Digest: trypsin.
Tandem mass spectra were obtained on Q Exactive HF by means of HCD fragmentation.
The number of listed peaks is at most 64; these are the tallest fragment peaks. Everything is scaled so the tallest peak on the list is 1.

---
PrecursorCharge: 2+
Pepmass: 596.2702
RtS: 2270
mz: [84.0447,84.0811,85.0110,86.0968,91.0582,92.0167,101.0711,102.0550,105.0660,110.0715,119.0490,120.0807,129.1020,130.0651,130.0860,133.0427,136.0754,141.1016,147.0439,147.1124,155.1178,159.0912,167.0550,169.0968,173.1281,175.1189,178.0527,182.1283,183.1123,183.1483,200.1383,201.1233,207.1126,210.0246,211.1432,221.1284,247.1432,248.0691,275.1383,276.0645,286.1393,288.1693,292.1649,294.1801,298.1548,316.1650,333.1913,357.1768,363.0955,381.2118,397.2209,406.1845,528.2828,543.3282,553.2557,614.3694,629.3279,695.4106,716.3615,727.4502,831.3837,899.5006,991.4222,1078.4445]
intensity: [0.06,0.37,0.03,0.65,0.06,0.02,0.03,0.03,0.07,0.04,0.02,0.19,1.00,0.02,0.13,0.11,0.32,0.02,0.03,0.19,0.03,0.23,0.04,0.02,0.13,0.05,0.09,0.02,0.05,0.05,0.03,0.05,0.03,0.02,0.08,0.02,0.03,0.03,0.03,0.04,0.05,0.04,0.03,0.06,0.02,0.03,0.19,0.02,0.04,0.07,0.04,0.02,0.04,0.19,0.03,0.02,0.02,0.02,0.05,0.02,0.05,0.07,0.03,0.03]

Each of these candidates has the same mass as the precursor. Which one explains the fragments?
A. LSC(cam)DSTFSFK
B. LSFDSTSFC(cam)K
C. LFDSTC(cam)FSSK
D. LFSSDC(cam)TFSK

The answer is LSC(cam)DSTFSFK, option A.

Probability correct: 99%
Marked peaks: 84.08 imm. K-NH3; 86.10 imm. L/I; 120.08 imm. F; 129.10 y1-H2O; 130.09 y1-NH3; 133.04 imm. C(cam); 147.11 y1; 173.13 a2; 183.11 b2-H2O; 201.12 b2; 294.18 y2; 363.10 int(SC(cam)D); 381.21 y3; 528.28 y4; 629.33 y5; 716.36 y6; 831.38 y7; 991.42 y8; 1078.44 y9